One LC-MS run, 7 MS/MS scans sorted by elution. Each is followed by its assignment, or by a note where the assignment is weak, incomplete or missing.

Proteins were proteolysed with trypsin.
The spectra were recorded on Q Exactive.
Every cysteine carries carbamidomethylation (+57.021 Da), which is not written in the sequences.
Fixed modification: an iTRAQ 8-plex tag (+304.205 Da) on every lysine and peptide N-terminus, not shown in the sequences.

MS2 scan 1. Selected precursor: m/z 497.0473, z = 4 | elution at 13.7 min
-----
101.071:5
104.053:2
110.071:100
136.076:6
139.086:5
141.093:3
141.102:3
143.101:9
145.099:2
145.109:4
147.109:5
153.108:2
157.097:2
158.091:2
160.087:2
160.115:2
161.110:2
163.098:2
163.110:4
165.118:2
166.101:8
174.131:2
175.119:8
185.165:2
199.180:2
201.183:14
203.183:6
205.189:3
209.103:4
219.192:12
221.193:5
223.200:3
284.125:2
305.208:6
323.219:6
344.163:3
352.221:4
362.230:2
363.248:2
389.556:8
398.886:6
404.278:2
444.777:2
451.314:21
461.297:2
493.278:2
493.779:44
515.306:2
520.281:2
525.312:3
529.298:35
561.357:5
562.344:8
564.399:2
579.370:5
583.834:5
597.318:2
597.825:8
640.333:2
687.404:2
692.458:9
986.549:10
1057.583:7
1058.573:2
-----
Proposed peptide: RIEPADAHVLQK [very likely, 90%]
Mods: only the fixed ones
Elemental formula: C74[13C]14H149N25[15N]2O24
Monoisotopic mass: 1984.1679 Da
Precursor neutral mass: 1984.160 Da
Fragment ions: 101.071: Imm-Q; 110.071: Imm-H; 209.103: internal AH; 305.208: intact tag; 352.221: b3^2+; 398.886: b8^3+; 451.314: y1; 493.779: b6^2+; 529.298: b7^2+; 561.357: y2-H2O; 562.344: y2-NH3; 579.370: y2; 597.825: b8^2+; 692.458: y3; 986.549: b6; 1057.583: b7

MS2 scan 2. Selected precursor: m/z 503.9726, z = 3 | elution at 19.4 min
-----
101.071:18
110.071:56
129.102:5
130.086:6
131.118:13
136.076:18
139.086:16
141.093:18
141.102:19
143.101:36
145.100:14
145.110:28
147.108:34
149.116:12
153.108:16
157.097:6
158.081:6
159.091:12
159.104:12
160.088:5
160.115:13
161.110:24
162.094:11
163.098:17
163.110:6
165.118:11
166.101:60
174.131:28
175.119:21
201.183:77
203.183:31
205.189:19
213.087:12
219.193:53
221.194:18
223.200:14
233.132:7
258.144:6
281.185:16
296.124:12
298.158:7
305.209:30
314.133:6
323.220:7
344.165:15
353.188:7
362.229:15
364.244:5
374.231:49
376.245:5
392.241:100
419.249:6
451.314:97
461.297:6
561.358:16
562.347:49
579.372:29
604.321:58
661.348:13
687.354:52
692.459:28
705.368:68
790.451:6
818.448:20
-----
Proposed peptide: SPDTILQK [very likely, 95%]
Mods: only the fixed ones
Elemental formula: C53[13C]14H116N16[15N]2O20
Monoisotopic mass: 1508.9024 Da
Precursor neutral mass: 1508.896 Da
Fragment ions: 101.071: Imm-Q; 296.124: internal PDT-H2O; 305.209: intact tag; 314.133: internal PDT; 364.244: a1; 392.241: b1; 451.314: y1; 461.297: a2; 561.358: y2-H2O; 562.347: y2-NH3; 579.372: y2; 604.321: b3; 687.354: b4-H2O; 692.459: y3; 705.368: b4; 790.451: a5; 818.448: b5

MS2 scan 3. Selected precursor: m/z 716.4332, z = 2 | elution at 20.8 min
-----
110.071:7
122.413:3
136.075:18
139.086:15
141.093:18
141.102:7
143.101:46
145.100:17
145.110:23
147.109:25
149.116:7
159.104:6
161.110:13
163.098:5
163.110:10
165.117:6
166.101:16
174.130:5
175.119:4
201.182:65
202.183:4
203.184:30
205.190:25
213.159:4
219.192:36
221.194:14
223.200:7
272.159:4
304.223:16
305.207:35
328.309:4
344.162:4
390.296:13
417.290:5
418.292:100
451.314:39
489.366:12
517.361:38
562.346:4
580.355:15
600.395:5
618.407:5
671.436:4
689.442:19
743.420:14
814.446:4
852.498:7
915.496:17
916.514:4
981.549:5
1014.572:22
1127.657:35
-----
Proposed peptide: LVTAYEK [very likely, 95%]
Mods: only the fixed ones
Elemental formula: C52[13C]14H110N14[15N]2O18
Monoisotopic mass: 1430.8594 Da
Protein's organism: Ctenopharyngodon idella
Precursor neutral mass: 1430.852 Da
Fragment ions: 136.075: Imm-Y; 272.159: internal VTA; 305.207: intact tag; 390.296: a1; 418.292: b1; 451.314: y1; 489.366: a2; 517.361: b2; 562.346: y2-H2O; 580.355: y2; 600.395: b3-H2O; 618.407: b3; 671.436: b4-H2O; 689.442: b4; 743.420: y3; 814.446: y4; 852.498: b5; 915.496: y5; 981.549: b6; 1014.572: y6

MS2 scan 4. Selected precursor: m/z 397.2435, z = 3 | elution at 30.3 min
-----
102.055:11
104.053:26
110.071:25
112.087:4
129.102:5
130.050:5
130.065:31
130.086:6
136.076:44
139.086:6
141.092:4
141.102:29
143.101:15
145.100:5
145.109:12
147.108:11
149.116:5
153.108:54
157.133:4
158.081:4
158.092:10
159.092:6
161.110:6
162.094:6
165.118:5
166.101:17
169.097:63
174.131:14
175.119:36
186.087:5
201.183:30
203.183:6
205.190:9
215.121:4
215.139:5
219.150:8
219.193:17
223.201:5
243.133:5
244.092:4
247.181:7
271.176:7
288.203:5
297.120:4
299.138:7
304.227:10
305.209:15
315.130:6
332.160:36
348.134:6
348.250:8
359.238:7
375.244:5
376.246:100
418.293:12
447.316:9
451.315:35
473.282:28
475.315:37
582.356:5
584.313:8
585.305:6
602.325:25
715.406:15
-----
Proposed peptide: AVLENALR [near certain, 98%]
Mods: only the fixed ones
Elemental formula: C45[13C]7H92N15[15N]O15
Monoisotopic mass: 1188.7133 Da
Precursor neutral mass: 1188.709 Da
Fragment ions: 102.055: Imm-E; 112.087: Imm-R-NH3; 158.092: y1-NH3; 175.119: y1; 271.176: y2-NH3; 288.203: y2; 297.120: internal ENA-H2O; 315.130: internal ENA; 348.250: a1; 359.238: y3; 376.246: b1; 447.316: a2; 473.282: y4; 475.315: b2; 584.313: y5-H2O; 585.305: y5-NH3; 602.325: y5; 715.406: y6

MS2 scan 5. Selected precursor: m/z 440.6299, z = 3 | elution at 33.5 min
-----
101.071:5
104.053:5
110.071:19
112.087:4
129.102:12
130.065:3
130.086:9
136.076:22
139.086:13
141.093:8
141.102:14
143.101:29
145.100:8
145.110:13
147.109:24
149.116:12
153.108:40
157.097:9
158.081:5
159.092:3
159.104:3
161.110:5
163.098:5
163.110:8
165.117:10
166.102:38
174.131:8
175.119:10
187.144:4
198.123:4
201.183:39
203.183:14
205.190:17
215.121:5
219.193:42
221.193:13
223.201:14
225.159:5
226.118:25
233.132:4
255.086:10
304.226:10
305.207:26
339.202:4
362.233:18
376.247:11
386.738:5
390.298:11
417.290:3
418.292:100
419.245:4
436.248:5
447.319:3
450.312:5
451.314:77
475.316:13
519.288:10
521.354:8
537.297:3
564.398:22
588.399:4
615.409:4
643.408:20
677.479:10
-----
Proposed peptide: unknown
Precursor neutral mass: 1318.868 Da

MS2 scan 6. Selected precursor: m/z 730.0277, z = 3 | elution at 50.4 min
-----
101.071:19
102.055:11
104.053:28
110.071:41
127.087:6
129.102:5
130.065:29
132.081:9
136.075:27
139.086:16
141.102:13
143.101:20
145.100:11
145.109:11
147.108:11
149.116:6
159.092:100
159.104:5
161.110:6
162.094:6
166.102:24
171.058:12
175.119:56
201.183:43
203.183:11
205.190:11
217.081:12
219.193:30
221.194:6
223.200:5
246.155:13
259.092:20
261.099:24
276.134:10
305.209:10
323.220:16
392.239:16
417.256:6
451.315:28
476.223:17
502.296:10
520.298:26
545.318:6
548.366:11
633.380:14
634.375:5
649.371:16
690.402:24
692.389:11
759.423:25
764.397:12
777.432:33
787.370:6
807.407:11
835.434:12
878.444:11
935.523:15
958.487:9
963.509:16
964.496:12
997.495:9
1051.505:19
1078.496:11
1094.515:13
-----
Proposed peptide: no confident match
Precursor neutral mass: 2187.061 Da

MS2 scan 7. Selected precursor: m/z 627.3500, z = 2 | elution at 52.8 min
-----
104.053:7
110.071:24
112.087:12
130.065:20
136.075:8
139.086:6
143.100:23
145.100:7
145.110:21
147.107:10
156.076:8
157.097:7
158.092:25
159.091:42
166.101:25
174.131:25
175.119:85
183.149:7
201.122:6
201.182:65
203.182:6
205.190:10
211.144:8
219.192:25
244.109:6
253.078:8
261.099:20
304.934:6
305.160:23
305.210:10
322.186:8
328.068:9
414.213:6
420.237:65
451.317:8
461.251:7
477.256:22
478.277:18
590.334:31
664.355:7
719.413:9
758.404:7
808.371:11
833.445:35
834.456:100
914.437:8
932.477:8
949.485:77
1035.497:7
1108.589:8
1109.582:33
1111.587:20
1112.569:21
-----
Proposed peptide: DGLWGVFR [very likely, 90%]
Mods: only the fixed ones
Elemental formula: C52[13C]7H88N15[15N]O14
Monoisotopic mass: 1252.6871 Da
Precursor neutral mass: 1252.685 Da
Fragment ions: 112.087: Imm-R-NH3; 157.097: internal GV; 158.092: y1-NH3; 159.091: Imm-W; 175.119: y1; 244.109: internal WG; 305.160: y2-NH3; 305.210: intact tag; 322.186: y2; 414.213: internal GLWG; 420.237: b1; 461.251: y4-NH3; 477.256: b2; 478.277: y4; 590.334: b3; 664.355: y5; 758.404: b4-H2O; 833.445: b5; 834.456: y7